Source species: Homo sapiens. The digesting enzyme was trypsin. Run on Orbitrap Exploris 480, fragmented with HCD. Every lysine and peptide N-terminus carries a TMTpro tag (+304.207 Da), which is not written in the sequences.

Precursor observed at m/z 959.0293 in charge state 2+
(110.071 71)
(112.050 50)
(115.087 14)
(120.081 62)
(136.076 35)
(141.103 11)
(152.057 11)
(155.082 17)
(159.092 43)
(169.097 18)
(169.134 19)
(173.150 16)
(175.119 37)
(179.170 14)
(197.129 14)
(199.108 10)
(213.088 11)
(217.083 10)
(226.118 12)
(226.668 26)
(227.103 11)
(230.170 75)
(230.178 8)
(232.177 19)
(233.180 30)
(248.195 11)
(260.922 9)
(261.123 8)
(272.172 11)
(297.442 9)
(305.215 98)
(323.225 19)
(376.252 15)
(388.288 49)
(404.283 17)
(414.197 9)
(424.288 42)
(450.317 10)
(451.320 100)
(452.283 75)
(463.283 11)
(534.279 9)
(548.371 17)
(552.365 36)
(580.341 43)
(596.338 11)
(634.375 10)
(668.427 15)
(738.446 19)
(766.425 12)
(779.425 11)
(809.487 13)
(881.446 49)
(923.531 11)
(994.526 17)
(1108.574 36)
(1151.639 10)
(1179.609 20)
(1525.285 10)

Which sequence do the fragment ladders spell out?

Given a precursor m/z of 959.0293 and a charge of 2+, the neutral mass equals 1916.044 Da.

y ladder, starting at 19.018 for water plus a proton, read from the C-terminus:
y1 451.320: +432.302 = K(+304.21)
y2 552.365: +101.045 = T
y3 738.446: +186.081 = W
y4 809.487: +71.041 = A
y5 923.531: +114.044 = N
y7 1151.639: +228.108 = a gap that could be D + L/I, or E + V, or M + P
From: last y ion; to: whole peptide (MH+); difference: 765.41 = an unresolved gap

b series read N-terminus first; origin at a proton (1.007):
b1 452.283: +451.276 = F with the terminal +304.21
b2 580.341: +128.058 = Q
b3 766.425: +186.084 = W
b4 881.446: +115.021 = D
b5 994.526: +113.080 = L/I
b6 1108.574: +114.048 = N
b7 1179.609: +71.035 = A
Difference between MH+ less water and the last b ion: 719.43 = an unresolved gap

It matches FQWDLNAWTK, which is 1916.044 Da by calculation. The masses do not tell L from I, so that choice is not read from the ladders.

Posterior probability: 99%
Peak annotations: 451.320 [y1], 552.365 [y2], 738.446 [y3], 809.487 [y4], 923.531 [y5], 1151.639 [y7], 452.283 [b1], 580.341 [b2], 766.425 [b3], 881.446 [b4], 994.526 [b5], 1108.574 [b6], 1179.609 [b7], 424.288 [a1], 414.197 [int(DLNA)], 120.081 [imm F], 159.092 [imm W], 305.215 [tag ion]